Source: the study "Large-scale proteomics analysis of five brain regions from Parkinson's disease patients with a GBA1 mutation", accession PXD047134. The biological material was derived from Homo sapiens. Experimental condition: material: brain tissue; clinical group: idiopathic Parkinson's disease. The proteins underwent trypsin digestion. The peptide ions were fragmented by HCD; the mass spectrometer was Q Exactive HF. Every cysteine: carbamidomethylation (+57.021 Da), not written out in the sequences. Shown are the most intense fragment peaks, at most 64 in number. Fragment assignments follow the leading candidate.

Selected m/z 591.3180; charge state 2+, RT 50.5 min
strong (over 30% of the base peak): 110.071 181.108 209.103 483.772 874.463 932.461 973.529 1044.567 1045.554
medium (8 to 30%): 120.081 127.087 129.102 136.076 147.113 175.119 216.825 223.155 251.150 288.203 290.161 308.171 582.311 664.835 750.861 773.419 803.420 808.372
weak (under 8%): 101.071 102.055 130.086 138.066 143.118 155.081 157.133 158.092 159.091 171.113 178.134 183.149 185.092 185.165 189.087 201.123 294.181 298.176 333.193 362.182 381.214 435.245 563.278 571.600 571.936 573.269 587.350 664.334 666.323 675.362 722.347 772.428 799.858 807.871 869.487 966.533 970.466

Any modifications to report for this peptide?
No, there is none to report.

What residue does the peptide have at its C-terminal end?
Arginine (R)

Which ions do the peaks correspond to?
175.119,y1 +R
288.203,y2 +L
587.350,y5 +AVE
294.181,y5^2
773.419,y7 +GE
874.463,y8 +T
973.529,y9 +V
1044.567,y10 +A
209.103,b2 +HA
308.171,b3 +V
666.323,b7
158.092,y1-17
290.161,b3-18
181.108,a2
582.311,precursor-18^2
143.118,int(AV-28)
171.113,int(AV)
201.123,int(VT)
102.055,imm E
110.071,imm H

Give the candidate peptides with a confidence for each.
1) HAVTGEAVELR - near certain

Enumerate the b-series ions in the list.
b2, b3 and b7.

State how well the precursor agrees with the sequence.
Calculated m/z 591.3173 implies an error of +1.2 ppm.